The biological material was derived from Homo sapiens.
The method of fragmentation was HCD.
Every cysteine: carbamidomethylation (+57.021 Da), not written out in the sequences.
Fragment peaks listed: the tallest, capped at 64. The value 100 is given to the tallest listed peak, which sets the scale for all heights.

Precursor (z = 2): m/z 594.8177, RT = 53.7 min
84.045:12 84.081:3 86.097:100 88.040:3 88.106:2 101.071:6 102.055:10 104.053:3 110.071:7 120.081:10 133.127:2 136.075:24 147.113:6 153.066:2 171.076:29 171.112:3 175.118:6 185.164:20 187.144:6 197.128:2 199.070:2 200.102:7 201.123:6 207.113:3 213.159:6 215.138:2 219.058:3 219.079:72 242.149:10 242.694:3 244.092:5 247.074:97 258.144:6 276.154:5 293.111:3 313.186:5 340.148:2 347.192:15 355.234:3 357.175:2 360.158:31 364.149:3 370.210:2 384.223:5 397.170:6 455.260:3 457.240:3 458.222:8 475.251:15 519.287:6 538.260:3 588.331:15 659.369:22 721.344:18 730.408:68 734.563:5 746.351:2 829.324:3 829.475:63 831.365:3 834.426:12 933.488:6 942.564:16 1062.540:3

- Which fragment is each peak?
  * 147.113 = y1+ +K
* 276.154 = y2+ +E
* 347.192 = y3+ +A
* 475.251 = y4+ +Q
* 588.331 = y5+ +I
* 659.369 = y6+ +A
* 730.408 = y7+ +A
* 829.475 = y8+ +V
* 942.564 = y9+ +I
* 247.074 = b2+ +DM
* 360.158 = b3+ +I
* 258.144 = y2-H2O+
* 457.240 = y4-H2O+
* 458.222 = y4-NH3+
* 88.040 = a1+
* 219.079 = a2+
* 171.112 = internal VA
* 185.164 = internal IV-CO
* 200.102 = internal QA
* 213.159 = internal IV
* 242.149 = internal IQ
* 313.186 = internal AIQ
* 355.234 = internal IVAA
* 384.223 = internal AAIQ
* 84.045 = Imm-E-H2O
* 84.081 = Imm-K-NH3
* 86.097 = Imm-L/I
* 101.071 = Imm-Q
* 102.055 = Imm-E
* 104.053 = Imm-M

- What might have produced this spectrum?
  DMIVAAIQAEK
Confidence: 0.99

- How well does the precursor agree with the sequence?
  The m/z calculates to 594.8183, so the error is -1.0 ppm.

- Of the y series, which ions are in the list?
  y1, y2, y3, y4, y5, y6, y7, y8 and y9.